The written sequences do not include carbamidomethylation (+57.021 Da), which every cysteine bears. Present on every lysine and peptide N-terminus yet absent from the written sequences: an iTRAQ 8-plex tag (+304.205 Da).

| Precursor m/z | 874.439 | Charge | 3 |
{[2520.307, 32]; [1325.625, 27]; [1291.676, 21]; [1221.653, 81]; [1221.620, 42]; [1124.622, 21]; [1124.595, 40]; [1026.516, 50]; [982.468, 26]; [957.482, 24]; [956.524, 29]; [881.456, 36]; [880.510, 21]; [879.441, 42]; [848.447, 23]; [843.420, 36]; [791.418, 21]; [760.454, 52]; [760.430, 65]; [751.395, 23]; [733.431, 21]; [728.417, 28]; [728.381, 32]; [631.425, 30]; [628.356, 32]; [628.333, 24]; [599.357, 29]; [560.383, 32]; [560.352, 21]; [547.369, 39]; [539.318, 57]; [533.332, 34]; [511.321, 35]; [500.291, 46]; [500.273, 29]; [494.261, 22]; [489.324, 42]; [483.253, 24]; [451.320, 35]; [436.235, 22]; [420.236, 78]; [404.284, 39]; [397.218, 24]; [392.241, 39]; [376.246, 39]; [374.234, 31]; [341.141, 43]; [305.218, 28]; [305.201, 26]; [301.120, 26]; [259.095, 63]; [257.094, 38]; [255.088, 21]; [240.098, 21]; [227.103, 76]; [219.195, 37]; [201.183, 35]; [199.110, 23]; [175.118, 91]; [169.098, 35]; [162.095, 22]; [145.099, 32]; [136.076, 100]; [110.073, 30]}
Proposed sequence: SFPDQFSTGEPPALDEVPEVR
ID confidence: 99%
Modified residues: only the fixed ones; Calculated mass: 2620.2964 Da; Share of listed intensity explained: 28%; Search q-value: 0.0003; From protein: Carboxypeptidase D (CPD, A0ABI8A8X7); Protein positions: 216-236; Organism: Felis catus; Measured neutral mass: 2620.295 Da; Order taken from the database: P3-D4, S7-E10, P12-L14, P18-V20
Fragment annotation: y1 (175.118), y11 (1221.653), b2 (539.318), b6 (1026.516), y4 (500.291), b5 (879.441), y10 (1124.595), b1 (392.241), y7 (843.420), a2 (511.321), y6 (728.381), y5 (599.357), y4-NH3 (483.253), b4 (751.395), int(PPALD) (494.261)

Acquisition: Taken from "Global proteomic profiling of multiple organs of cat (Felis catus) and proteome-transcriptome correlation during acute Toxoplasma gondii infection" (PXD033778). Taxonomy: Felis catus. Sample conditions: time: 7 days post-infection. Peptides were produced with trypsin as the protease. The instrument used was TripleTOF 5600.